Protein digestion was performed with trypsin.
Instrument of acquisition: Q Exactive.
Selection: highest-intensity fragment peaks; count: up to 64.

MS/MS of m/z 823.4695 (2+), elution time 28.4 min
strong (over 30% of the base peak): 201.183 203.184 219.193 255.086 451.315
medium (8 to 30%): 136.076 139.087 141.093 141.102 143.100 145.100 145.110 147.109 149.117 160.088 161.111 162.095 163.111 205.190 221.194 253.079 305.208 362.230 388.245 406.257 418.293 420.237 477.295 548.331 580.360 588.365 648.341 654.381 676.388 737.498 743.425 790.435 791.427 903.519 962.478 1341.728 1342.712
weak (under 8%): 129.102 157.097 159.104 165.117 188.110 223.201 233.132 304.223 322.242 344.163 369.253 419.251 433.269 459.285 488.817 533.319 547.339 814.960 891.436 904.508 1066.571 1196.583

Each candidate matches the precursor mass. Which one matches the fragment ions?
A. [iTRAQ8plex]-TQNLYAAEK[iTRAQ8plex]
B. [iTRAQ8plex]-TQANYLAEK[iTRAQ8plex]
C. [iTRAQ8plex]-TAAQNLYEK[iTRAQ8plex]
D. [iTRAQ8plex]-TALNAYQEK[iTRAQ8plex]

Option C. Matched b and y fragment ions: 4 for A, 4 for B, 10 for C and 5 for D.

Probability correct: 99%
Fragment annotation: 136.076 imm. Y | 305.208 cleaved tag | 406.257 b1 | 420.237 y4-17^2 | 451.315 y1 | 459.285 b2-18 | 477.295 b2 | 548.331 b3 | 580.360 y2 | 676.388 b4 | 743.425 y3 | 790.435 b5 | 814.960 p-17^2 | 903.519 b6 | 1066.571 b7